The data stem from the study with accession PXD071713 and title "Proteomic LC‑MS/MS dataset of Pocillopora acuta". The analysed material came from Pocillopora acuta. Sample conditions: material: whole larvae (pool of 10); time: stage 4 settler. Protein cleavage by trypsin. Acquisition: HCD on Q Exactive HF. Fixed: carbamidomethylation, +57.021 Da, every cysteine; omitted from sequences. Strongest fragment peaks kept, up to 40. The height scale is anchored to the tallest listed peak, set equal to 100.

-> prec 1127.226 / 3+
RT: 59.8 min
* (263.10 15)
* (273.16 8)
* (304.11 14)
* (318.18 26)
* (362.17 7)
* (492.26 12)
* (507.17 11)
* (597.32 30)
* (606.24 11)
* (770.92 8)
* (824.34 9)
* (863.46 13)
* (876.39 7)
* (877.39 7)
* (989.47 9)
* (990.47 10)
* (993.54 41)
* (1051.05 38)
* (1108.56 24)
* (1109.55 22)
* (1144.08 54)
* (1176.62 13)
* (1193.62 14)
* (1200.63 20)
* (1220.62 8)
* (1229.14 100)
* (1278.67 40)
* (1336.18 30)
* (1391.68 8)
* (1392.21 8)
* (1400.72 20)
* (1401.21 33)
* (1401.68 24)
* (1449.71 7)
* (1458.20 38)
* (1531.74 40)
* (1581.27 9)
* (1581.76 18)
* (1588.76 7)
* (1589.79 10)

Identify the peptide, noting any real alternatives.
FAVFDEDVGIADDFIGQFSIPFTSLRPGYR (0.99)

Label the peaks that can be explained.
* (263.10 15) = internal FD
* (273.16 8) = ?
* (304.11 14) = ?
* (318.18 26) = b3
* (362.17 7) = internal VFD
* (492.26 12) = y4
* (507.17 11) = internal FDED
* (597.32 30) = y10++
* (606.24 11) = ?
* (770.92 8) = y13++
* (824.34 9) = b7
* (863.46 13) = y15++
* (876.39 7) = ?
* (877.39 7) = ?
* (989.47 9) = ?
* (990.47 10) = ?
* (993.54 41) = y17++
* (1051.05 38) = y18++
* (1108.56 24) = y19++
* (1109.55 22) = ?
* (1144.08 54) = y20++
* (1176.62 13) = y10-NH3
* (1193.62 14) = ?
* (1200.63 20) = y21++
* (1220.62 8) = y22-NH3++
* (1229.14 100) = y22++
* (1278.67 40) = y23++
* (1336.18 30) = y24++
* (1391.68 8) = y25-H2O++
* (1392.21 8) = y25-NH3++
* (1400.72 20) = y25++
* (1401.21 33) = ?
* (1401.68 24) = ?
* (1449.71 7) = y26-NH3++
* (1458.20 38) = y26++
* (1531.74 40) = y27++
* (1581.27 9) = y28++
* (1581.76 18) = y28++ isotope
* (1588.76 7) = ?
* (1589.79 10) = ?

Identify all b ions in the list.
b3 and b7.

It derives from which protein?
Phosphoinositide phospholipase C (PMEA_00006877, A0AAU9WHW3, Pocillopora meandrina), residues 743 to 772.